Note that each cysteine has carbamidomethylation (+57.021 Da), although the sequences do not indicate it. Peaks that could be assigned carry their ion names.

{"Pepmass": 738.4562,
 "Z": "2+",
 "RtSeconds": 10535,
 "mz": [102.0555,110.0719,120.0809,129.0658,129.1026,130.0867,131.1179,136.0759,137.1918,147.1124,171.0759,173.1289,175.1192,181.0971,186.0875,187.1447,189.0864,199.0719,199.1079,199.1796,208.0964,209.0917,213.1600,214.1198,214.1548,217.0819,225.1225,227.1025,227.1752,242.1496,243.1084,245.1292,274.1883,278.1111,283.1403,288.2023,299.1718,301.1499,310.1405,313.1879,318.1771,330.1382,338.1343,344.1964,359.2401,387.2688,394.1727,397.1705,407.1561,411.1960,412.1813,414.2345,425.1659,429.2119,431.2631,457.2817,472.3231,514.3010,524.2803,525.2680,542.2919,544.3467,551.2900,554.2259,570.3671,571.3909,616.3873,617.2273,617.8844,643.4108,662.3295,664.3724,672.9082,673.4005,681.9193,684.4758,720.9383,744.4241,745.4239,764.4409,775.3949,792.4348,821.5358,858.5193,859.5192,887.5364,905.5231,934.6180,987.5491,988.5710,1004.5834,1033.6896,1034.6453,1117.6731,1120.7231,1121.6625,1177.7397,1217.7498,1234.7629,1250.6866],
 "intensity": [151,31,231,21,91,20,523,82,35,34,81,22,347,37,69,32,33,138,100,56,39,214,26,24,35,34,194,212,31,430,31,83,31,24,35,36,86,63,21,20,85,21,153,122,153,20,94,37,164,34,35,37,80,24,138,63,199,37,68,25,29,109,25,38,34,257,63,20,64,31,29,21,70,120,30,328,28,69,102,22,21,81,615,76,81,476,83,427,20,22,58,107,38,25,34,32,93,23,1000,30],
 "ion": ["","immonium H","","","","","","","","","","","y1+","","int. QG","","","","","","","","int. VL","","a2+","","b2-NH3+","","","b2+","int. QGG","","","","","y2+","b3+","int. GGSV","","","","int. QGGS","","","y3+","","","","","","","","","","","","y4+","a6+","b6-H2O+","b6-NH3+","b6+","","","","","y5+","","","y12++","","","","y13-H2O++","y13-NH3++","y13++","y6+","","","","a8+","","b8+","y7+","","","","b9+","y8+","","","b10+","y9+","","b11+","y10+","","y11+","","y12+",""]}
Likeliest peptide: IQGGSVLHLVLALR 0.99
PTMs: none
Formula: C67H118N20O17
Monoisotopic mass: 1474.8984 Da
Error: -0.4 ppm
Cleavages seen: 13 of 13
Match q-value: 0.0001
Source protein: Ubiquitin-like protein NEDD8 (LOC121468783, A0A674H9M7)
Residues: 61-74
Species: Taeniopygia guttata
Neutral mass: 1474.898 Da
Stretches of unproven order: none
Looks chimeric with: EPESFPFVILGNK, 2+, precursor 738.89. Ions: y1+ 147.1124, b2+ 227.1025, y3+ 318.1771, y4+ 431.2631, y5+ 544.3467, y6+ 643.4108, y8+ 887.5364

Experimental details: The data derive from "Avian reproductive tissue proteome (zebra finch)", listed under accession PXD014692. Species sampled: Taeniopygia guttata. The study characterises the germline-restricted chromosome (GRC) of the zebra finch and tests whether GRC-linked gene paralogs are translated. Testes from seven males and ovaries from two females were analysed by gel-fractionated shotgun proteomics, searching for peptides specific to GRC-linked versus autosomal paralogs. Experimental condition: run type: fraction series; extract: RIPA buffer protein extract, SDS-PAGE in-gel tryptic digest. The protease used was trypsin. The spectra come from Q Exactive, and fragmentation was by HCD.